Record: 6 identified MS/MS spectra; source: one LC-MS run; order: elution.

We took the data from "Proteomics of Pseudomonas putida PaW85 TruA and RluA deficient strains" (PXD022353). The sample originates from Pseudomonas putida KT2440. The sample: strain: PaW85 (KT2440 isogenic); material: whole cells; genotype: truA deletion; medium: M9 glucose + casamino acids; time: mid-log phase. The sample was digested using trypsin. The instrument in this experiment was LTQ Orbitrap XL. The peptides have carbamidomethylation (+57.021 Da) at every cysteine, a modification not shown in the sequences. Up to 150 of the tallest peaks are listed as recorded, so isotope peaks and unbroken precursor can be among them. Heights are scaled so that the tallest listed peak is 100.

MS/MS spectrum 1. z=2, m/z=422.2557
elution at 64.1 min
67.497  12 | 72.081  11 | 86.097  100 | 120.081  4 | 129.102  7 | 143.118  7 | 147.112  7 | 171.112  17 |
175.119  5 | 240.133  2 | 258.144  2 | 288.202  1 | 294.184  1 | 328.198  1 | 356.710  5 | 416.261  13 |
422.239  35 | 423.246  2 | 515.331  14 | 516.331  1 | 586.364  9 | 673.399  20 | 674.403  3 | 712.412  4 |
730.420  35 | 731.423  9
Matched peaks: 175.119 (y1), 288.202 (y2), 416.261 (y3), 515.331 (y4), 586.364 (y5), 673.399 (y6), 730.420 (y7), 171.112 (b2), 258.144 (b3), 328.198 (y6-H2O++), 712.412 (y7-H2O), 356.710 (y7-H2O++), 240.133 (b3-H2O), 143.118 (a2), 72.081 (Imm-V), 86.097 (Imm-L/I), 516.331 (y4 M+1), 674.403 (y6 M+1), 731.423 (y7 M+1)
First choice: LGSAVQIR
How sure: 0.99

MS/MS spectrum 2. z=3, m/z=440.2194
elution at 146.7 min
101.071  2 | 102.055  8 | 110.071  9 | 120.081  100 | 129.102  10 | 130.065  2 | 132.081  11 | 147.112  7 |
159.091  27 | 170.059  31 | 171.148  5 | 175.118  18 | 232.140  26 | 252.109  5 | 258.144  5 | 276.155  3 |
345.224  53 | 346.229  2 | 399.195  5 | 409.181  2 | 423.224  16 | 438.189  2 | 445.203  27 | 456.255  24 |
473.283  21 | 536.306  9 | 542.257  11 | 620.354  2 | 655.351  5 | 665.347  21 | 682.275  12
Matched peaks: 175.118 (y1), 232.140 (y2), 345.224 (y3), 473.283 (y4), 620.354 (y5), 438.189 (b3), 456.255 (y4-NH3), 682.275 (b5-NH3), 252.109 (internal NH), 101.071 (Imm-Q), 110.071 (Imm-H), 120.081 (Imm-F), 159.091 (Imm-W), 346.229 (y3 M+1)
First choice: WNHFNFQLGR
How sure: 0.99
Probable second peptide in the scan: KNSDPLEIFEK (3+, m/z 440.57): 147.112 (y1), 276.155 (y2), 423.224 (y3), 445.203 (b4), 536.306 (y4), 542.257 (b5), 665.347 (y5)

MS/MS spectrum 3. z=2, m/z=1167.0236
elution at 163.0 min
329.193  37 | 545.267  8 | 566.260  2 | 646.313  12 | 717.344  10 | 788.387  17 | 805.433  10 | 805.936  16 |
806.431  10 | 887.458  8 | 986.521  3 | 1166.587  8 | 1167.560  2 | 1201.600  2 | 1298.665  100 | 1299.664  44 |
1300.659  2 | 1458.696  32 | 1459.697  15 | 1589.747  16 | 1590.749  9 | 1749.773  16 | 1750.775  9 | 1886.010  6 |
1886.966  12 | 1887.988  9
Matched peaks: 329.193 (y3), 545.267 (y5), 646.313 (y6), 717.344 (y7), 788.387 (y8), 887.458 (y9), 986.521 (y10), 1201.600 (y13), 1298.665 (y14), 1458.696 (y15), 1589.747 (y16), 1749.773 (y17), 566.260 (b5-H2O), 1299.664 (y14 M+1), 1300.659 (y14 M+2), 1459.697 (y15 M+1), 1590.749 (y16 M+1), 1750.775 (y17 M+1)
First choice: SVYSFCMCPGGTVVAATSEPGR
How sure: 0.99

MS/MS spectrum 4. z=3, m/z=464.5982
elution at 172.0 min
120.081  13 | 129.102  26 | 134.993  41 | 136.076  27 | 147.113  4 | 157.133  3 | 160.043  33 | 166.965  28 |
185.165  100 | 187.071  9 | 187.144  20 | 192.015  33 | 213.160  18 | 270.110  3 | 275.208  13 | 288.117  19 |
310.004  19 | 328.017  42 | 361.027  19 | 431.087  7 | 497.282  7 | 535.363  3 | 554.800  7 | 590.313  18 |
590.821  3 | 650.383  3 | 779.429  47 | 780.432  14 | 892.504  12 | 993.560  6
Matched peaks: 147.113 (y1), 275.208 (y2), 535.363 (y4), 650.383 (y5), 779.429 (y6), 892.504 (y7), 993.560 (y8), 497.282 (y8++), 554.800 (y9++), 590.313 (y10++), 213.160 (b2), 129.102 (y1-H2O), 185.165 (a2), 187.071 (internal AD), 270.110 (internal ADT-H2O), 288.117 (internal ADT), 120.081 (Imm-F), 780.432 (y6 M+1)
First choice: VIADTIEDFIKK
How sure: 0.99

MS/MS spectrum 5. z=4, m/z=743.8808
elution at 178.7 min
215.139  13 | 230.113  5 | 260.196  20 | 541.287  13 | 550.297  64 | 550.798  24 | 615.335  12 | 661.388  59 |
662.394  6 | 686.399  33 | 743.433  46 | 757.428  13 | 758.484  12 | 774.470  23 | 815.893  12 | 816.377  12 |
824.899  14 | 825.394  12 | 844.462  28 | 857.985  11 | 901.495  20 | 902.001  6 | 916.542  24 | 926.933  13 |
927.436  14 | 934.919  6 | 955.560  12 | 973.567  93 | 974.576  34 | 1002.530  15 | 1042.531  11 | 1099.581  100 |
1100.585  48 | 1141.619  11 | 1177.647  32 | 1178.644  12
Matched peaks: 260.196 (y2), 758.484 (y7), 916.542 (y9), 973.567 (y10), 1177.647 (y12), 824.899 (b15++), 926.933 (b17++), 955.560 (y10-H2O), 1141.619 (y22-H2O++), 815.893 (b15-H2O++), 816.377 (b15-NH3++), 825.394 (b15++ M+1), 927.436 (b17++ M+1), 974.576 (y10 M+1), 1178.644 (y12 M+1)
First choice: KTEENAKIDTVMSNSFGFGGTNATLVLK
How sure: 0.90

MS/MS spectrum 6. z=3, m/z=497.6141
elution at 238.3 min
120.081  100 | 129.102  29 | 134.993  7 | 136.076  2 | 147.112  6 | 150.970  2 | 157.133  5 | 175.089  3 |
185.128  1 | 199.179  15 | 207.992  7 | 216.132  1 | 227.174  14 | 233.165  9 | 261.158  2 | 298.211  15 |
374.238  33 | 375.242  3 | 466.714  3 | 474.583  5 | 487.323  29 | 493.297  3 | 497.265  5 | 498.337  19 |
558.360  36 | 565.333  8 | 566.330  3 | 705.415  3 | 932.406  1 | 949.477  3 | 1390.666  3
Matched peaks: 147.112 (y1), 374.238 (y4), 487.323 (y5), 558.360 (y6), 227.174 (b2), 298.211 (b3), 129.102 (y1-H2O), 199.179 (a2), 157.133 (internal LA-CO), 185.128 (internal LA), 120.081 (Imm-F), 375.242 (y4 M+1)
First choice: LLAMLDEFAIGGLK
How sure: 0.90